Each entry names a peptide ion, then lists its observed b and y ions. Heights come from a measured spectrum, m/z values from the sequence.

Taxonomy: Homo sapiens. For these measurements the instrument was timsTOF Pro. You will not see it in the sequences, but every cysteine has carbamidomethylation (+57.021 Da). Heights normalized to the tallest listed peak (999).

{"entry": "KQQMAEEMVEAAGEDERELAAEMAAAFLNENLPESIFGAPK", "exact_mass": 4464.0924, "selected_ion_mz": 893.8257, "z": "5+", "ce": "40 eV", "mz": [1223.547, 1159.025, 1087.988, 976.423, 945.504, 845.382, 766.840, 719.409, 702.318, 519.293, 488.715, 385.219], "abundance": [240, 616, 409, 292, 240, 370, 954, 422, 513, 999, 824, 798], "ann": ["b22++", "b21++", "b19++", "b8+", "y9+", "b7+", "b14++", "y7+", "b13++", "y5+", "b8++", "b3+"]}

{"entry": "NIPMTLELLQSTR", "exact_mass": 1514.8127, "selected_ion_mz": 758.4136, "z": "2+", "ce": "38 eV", "mz": [1288.693, 1060.600, 1025.570, 959.552, 846.468, 717.425, 670.359, 604.341, 491.257], "abundance": [616, 999, 264, 599, 616, 783, 80, 424, 551], "ann": ["y11+", "y9+", "b9+", "y8+", "y7+", "y6+", "b6+", "y5+", "y4+"]}

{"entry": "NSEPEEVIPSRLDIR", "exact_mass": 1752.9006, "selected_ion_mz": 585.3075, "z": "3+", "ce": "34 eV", "mz": [1068.652, 856.500, 820.436, 776.920, 759.447, 712.399, 686.263, 663.872, 599.351, 534.830, 485.296, 428.754, 331.125, 288.203], "abundance": [87, 343, 442, 491, 314, 917, 248, 999, 962, 603, 462, 958, 483, 706], "ann": ["y9+", "y7+", "y14++", "y13++", "y6+", "y12++", "b6+", "y11++", "y10++", "y9++", "y8++", "y7++", "b3+", "y2+"]}